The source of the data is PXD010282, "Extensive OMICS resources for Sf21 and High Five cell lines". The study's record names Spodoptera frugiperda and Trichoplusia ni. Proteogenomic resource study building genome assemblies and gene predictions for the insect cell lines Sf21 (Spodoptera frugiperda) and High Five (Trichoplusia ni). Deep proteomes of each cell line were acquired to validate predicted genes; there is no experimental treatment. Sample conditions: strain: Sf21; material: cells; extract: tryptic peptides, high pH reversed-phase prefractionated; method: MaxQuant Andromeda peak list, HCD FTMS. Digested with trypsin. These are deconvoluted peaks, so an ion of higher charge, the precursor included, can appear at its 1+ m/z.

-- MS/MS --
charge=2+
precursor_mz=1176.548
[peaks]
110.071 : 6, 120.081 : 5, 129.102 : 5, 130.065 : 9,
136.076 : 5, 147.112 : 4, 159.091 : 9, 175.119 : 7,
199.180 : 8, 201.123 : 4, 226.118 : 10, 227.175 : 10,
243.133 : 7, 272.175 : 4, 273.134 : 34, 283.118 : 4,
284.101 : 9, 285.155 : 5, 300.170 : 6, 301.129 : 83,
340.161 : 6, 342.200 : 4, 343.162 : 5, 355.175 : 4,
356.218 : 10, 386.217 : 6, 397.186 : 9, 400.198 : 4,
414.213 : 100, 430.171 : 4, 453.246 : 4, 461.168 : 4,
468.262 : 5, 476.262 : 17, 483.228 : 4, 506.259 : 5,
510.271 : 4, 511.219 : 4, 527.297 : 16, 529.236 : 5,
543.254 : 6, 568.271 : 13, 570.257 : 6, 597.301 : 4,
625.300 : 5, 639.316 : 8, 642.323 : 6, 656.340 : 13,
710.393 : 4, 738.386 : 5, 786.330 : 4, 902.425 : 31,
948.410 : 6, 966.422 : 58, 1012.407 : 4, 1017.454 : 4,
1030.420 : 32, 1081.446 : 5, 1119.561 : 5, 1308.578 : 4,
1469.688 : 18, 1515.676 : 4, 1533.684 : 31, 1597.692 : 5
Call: NWLIEVPQNLDPM(+15.99)TDM(+15.99)FEK (99%)
Chemical formula: C104H158N24O34S2; Bonds covered: 9 of 18; Neutral mass: 2351.081 Da; Order not shown by the fragments: N1-W2, P7-D11, P12-M13, T14-D15, M16-E18
Marked peaks: 120.081 = imm. F, 129.102 = y1-18, 147.112 = y1, 159.091 = imm. W, 199.180 = internal-LI-28, 226.118 = internal-PQ, 227.175 = internal-LI, 243.133 = internal-IE, 272.175 = internal-WL-28, 273.134 = a2, 283.118 = b2-18, 284.101 = b2-17, 300.170 = internal-WL, 301.129 = b2, 340.161 = internal-PQN, 342.200 = internal-IEV, 343.162 = internal-NLD, 356.218 = internal-LIE, 386.217 = a3, 397.186 = b3-17, 414.213 = b3, 453.246 = internal-PQNL, 461.168 = internal-DPM(+15.99)T, 506.259 = y4-64, 510.271 = b4-17, 527.297 = b4, 568.271 = internal-PQNLD, 570.257 = y4, 639.316 = b5-17, 656.340 = b5, 738.386 = b6-17, 786.330 = y6, 966.422 = y8-64, 1012.407 = y8-18, 1030.420 = y8, 1081.446 = y9-64, 1308.578 = y11-64, 1533.684 = y13-64, 1597.692 = y13